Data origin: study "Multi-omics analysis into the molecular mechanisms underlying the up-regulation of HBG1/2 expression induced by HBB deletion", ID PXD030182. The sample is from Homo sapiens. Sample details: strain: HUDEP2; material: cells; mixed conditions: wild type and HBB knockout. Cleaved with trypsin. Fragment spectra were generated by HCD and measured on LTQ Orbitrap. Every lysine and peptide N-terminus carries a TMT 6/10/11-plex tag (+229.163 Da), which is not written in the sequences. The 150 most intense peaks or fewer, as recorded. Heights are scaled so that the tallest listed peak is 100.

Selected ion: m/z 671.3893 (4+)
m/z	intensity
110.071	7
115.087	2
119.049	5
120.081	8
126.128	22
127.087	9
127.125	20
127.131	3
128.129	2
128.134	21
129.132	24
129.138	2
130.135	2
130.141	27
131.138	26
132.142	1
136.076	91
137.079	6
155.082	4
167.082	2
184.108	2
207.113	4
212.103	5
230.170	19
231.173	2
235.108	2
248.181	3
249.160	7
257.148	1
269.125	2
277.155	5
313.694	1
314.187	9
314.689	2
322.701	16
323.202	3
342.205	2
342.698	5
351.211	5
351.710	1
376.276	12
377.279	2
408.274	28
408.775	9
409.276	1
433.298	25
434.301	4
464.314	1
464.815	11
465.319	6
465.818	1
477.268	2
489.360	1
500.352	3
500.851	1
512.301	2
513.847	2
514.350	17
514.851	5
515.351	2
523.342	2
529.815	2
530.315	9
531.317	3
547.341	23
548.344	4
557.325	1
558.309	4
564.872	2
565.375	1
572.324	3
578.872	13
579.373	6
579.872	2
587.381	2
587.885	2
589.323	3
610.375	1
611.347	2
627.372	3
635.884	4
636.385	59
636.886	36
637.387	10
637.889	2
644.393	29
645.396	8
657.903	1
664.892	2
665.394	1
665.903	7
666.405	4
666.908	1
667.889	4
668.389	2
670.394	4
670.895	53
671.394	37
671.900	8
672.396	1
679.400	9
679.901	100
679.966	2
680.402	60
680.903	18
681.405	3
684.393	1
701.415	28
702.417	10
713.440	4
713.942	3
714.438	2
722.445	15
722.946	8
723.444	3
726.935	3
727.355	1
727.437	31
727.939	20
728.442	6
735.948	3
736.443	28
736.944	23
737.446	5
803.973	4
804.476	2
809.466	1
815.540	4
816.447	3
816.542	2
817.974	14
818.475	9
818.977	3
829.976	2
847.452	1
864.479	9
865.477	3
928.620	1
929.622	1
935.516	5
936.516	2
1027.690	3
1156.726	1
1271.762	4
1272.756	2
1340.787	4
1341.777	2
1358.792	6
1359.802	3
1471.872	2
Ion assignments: b8(2+) 679.901, imm. Y 136.076, b8(2+) M+1 680.402, b7(2+) 636.385, p(4+) 671.394, b7(2+) M+1 636.886, b9-H2O(2+) 727.437, y4 644.393, b9(2+) 736.443, b3(2+) 408.274, y5 701.415, tag reporter 130.141, tag reporter 131.138, y2 433.298, tag reporter 129.132, y3 547.341, b9(2+) M+1 736.944, tag reporter 126.128, tag reporter 128.134, b9-H2O(2+) M+1 727.939, tag reporter 127.125, tag ion 230.170, b8(2+) M+2 680.903, b5(2+) 514.350, y4(2+) 322.701, b10(2+) 817.974, b6(2+) 578.872, y1 376.276, b4(2+) 464.815, b7(2+) M+2 637.387, y5 M+1 702.417, y6 864.479, internal-GP-CO 127.087, b10(2+) M+1 818.475, y4-NH3(2+) 314.187, y3-NH3 530.315, b3(2+) M+1 408.775, y4 M+1 645.396, internal-IY-CO 249.160, b6(2+) M+1 579.373, b9-H2O(2+) M+2 728.442, b8 1358.792, imm. Y M+1 137.079, b4(2+) M+1 465.319, b5(2+) M+1 514.851, b9(2+) M+2 737.446, y5(2+) 351.211, internal-IY 277.155, internal-PN 212.103, y5-NH3(2+) 342.698, y7 935.516, y3 M+1 548.344, b7 1271.762, y2 M+1 434.301, b3 815.540, internal-GP 155.082, internal-AY-CO 207.113, b8-H2O 1340.787, y4(2+) M+1 323.202, b10(2+) M+2 818.977, b5 1027.690, y4-NH3 627.372, b8 M+1 1359.802, tag reporter 127.131, b8(2+) M+3 681.405, y6 M+1 865.477, y3-NH3 M+1 531.317, tag reporter 130.135, tag reporter 129.138, b6(2+) M+2 579.872, b7 M+1 1272.756, internal-GPN 269.125, y7 M+1 936.516, b9 1471.872, b7(2+) M+3 637.889, b5(2+) M+2 515.351, p(2+) 1341.777, y4-NH3(2+) M+1 314.689, internal-AY 235.108, y1 M+1 377.279, tag reporter 128.129, internal-SIYI 477.268, internal-LDI 342.205, tag ion M+1 231.173, internal-PN-CO 184.108, b3 M+1 816.542, y5(2+) M+1 351.710, b3(2+) M+2 409.276, b4 928.620, b6 1156.726, b4 M+1 929.622, y6-NH3 847.452, b4(2+) M+2 465.818, b10-NH3(2+) 809.466, tag reporter M+1 132.142, y5-NH3 684.393
Sequence: KLDIVEDSIYIAYGPNGK, near certain
Modified residues: only the fixed ones
Molecular formula: C115[13C]12H203N24[15N]3O35
Calculated monoisotopic mass: 2681.5249 Da
Precursor mass error: +1.2 ppm
Intensity explained: 84%
From protein: RNA-binding protein 12 (RBM12, Q9NTZ6)
Organism: Homo sapiens
Neutral mass: 2681.528 Da
Stretches of unproven order: K1-D3